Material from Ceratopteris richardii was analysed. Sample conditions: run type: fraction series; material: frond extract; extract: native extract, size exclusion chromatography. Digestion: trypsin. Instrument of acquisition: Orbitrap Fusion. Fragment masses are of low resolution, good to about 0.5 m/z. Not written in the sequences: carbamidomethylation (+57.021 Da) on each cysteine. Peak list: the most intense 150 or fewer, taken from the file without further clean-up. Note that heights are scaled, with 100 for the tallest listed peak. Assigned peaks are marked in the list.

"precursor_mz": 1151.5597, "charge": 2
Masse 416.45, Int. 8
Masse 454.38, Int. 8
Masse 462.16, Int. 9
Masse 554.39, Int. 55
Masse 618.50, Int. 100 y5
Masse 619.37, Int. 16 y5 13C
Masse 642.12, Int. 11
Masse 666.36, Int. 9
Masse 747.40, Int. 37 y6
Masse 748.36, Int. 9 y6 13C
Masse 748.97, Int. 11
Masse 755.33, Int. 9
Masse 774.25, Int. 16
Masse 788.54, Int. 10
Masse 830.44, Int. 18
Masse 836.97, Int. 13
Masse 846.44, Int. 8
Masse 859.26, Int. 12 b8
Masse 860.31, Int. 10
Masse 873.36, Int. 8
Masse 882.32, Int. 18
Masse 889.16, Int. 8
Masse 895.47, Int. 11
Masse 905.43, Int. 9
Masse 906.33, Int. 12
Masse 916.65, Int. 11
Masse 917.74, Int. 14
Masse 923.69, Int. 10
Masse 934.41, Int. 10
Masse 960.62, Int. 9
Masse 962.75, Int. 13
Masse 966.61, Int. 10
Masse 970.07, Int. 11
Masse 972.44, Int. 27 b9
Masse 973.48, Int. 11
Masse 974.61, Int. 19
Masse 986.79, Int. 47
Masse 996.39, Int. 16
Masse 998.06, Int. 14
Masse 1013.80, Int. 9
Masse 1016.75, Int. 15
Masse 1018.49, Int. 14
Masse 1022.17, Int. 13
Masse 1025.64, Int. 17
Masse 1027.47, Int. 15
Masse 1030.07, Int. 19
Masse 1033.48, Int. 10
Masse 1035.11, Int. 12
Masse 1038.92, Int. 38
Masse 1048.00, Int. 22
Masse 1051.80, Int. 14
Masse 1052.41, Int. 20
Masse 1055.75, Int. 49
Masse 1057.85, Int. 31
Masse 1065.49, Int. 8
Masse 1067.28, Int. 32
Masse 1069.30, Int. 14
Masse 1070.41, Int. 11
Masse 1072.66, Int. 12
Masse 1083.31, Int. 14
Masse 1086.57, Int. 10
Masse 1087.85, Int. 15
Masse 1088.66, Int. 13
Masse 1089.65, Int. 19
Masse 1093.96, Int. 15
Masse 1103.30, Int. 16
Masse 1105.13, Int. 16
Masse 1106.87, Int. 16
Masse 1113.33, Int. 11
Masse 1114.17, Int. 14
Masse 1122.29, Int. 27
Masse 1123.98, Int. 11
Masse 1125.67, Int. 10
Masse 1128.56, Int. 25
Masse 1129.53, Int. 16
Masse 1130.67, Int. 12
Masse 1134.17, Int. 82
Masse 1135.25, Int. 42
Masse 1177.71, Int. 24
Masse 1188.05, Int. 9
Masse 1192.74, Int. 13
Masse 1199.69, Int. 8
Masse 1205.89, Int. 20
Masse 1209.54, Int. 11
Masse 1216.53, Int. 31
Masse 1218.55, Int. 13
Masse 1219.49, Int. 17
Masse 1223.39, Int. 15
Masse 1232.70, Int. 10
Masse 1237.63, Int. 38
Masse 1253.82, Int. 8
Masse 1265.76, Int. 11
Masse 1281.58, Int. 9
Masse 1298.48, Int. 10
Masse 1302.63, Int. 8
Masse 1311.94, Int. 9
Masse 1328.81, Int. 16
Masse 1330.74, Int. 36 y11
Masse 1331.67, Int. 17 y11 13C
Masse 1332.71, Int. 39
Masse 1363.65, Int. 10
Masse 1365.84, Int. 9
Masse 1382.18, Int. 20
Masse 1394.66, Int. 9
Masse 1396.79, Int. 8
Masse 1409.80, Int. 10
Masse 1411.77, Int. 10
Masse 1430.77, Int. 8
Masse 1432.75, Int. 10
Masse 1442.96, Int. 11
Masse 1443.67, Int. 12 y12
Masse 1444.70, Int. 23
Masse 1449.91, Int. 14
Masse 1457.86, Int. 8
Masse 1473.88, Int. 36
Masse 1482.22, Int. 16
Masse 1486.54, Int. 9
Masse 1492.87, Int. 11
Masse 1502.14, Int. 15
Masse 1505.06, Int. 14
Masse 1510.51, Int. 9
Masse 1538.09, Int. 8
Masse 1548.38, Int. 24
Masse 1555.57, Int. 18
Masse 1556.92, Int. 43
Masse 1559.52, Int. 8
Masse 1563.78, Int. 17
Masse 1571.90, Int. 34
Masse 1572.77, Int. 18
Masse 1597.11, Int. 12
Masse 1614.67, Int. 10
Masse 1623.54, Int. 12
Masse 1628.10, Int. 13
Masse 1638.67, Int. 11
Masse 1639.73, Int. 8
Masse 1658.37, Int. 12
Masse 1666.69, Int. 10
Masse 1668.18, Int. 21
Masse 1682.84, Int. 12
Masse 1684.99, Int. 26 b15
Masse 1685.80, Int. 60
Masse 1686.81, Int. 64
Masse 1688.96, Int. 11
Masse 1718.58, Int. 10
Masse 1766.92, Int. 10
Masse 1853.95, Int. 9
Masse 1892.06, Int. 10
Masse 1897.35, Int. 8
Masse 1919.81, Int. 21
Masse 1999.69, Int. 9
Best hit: IDAIDESDIIEDILEPAM[Oxidation]QR (confidence 0.90)
Modifications: oxidation on M18; Explained intensity: 11%; Bonds covered: 4 of 19; Source protein: Uncharacterized protein (KP509_26G009300, A0A8T2RJI7); Protein positions: 350-369; Residues whose order the peaks leave open: I1-D8, I10-L14, P16-R20